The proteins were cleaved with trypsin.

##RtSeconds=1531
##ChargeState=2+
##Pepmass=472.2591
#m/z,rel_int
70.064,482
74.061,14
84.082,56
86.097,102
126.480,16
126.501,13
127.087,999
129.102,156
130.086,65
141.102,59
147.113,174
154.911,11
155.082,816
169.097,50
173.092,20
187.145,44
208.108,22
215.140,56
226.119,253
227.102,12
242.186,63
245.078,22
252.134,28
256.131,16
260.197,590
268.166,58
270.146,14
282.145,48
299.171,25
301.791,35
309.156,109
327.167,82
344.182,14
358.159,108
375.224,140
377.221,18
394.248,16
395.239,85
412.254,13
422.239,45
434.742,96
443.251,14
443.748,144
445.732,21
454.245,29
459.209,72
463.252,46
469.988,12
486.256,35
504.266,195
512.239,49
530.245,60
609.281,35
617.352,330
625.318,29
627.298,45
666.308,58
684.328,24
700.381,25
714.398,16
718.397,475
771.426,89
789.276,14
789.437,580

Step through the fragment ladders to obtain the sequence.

From precursor m/z 472.2591 and charge 2+, the neutral mass comes to 942.504 Da.

With water plus a proton (19.018) as the starting point, the y ladder from the C-terminus reads:
y1 147.113: +128.095 = K
y2 260.197: +113.084 = L/I
y3 375.224: +115.027 = D
y4 504.266: +129.042 = E
y5 617.352: +113.086 = L/I
y6 718.397: +101.045 = T
y7 789.437: +71.040 = A
Subtract the last y ion from the whole peptide (MH+): 154.07 = maybe G + P; order not shown

b-ion series, N-terminus onward, starting at 1.007 (a proton):
b2 155.082: +154.075 = maybe G + P; order not shown
b3 226.119: +71.037 = A
b4 327.167: +101.048 = T

So far the sequence reads <gap 154.075>ATLEDLK, with masses in place of the unread parts. I and L are not distinguished.

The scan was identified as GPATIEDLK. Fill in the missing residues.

The gap of 154.075 is GP, calculated 154.074.
Calculated mass 942.502 Da; observed 942.504 Da.

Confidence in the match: firm
Fragment ions:
147.113,y(1)
260.197,y(2)
375.224,y(3)
504.266,y(4)
617.352,y(5)
718.397,y(6)
789.437,y(7)
443.748,y(8)(2+)
155.082,b(2)
226.119,b(3)
327.167,b(4)
129.102,y(1)-18
130.086,y(1)-17
242.186,y(2)-18
486.256,y(4)-18
771.426,y(7)-18
434.742,y(8)-18(2+)
208.108,b(3)-18
309.156,b(4)-18
422.239,b(5)-18
666.308,b(7)-18
127.087,a(2)
299.171,a(4)
463.252,prec-18(2+)
141.102,PA-28 internal
169.097,PA internal
173.092,AT internal
187.145,TI-28 internal
215.140,TI internal
245.078,ED internal
252.134,PAT-18 internal
270.146,PAT internal
344.182,TIE internal
358.159,IED internal
459.209,TIED internal
627.298,PATIED internal
70.064,Imm-P
74.061,Imm-T
84.082,Imm-K-17
86.097,Imm-L/I